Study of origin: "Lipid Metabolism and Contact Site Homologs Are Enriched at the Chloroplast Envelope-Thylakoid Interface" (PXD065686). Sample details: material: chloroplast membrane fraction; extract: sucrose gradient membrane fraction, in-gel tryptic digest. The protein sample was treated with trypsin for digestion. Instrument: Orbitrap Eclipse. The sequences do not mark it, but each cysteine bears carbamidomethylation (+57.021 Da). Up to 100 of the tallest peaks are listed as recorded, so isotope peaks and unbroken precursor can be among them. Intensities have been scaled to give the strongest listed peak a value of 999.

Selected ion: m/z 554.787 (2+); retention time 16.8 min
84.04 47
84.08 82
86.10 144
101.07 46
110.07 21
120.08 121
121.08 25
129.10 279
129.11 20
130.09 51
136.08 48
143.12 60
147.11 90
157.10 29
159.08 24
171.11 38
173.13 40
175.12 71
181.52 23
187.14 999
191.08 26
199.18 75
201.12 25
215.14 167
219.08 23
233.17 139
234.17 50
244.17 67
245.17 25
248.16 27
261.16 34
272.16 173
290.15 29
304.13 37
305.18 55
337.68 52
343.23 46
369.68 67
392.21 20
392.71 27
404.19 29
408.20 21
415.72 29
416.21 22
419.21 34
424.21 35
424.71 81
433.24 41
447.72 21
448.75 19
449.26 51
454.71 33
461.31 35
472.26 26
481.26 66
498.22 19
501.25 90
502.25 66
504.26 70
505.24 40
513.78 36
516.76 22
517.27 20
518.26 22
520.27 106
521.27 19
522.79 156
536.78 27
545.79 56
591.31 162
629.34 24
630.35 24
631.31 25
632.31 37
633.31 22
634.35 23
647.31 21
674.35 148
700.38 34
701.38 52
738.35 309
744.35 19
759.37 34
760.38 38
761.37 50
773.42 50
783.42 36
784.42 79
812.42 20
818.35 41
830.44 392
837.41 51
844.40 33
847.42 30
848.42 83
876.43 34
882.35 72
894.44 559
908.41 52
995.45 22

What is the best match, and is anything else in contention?
TLGVM(+15.99)ASQGTK, probability 0.99

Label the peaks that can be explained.
84.04 is Q-NH3 immonium | 84.08 is K-NH3 immonium | 86.10 is L/I immonium | 101.07 is Q immonium | 129.10 is y1-H2O+ | 130.09 is y1-NH3+ | 143.12 is int LG-CO | 147.11 is y1+ | 157.10 is int GV | 159.08 is int AS | 171.11 is int LG | 187.14 is a2+ | 191.08 is int M(+15.99)A-CO | 215.14 is b2+ | 219.08 is int M(+15.99)A | 244.17 is a3+ | 245.17 is a3+ isotope | 248.16 is y2+ | 272.16 is b3+ | 304.13 is int GVM(+15.99) | 305.18 is y3+ | 337.68 is y7-CH4SO++ | 369.68 is y7++ | 415.72 is y9-CH4SO++ | 416.21 is y4-NH3+ | 419.21 is y8++ | 433.24 is y4+ | 447.72 is y9++ | 472.26 is y10-CH4SO++ | 504.26 is y10++ | 518.26 is b5+ | 520.27 is y5+ | 521.27 is y5+ isotope | 522.79 is precursor-CH4SO++ | 545.79 is precursor-H2O++ | 591.31 is y6+ | 674.35 is y7-CH4SO+ | 738.35 is y7+ | 773.42 is y8-CH4SO+ | 830.44 is y9-CH4SO+ | 837.41 is y8+ | 876.43 is y9-H2O+ | 894.44 is y9+
Looks chimeric with: FLM(+15.99)AKPCPK/2 at m/z 554.29, with 261.16 is b2+ | 408.20 is b3+ | 501.25 is y4+ | 700.38 is y6+ | 847.42 is y7+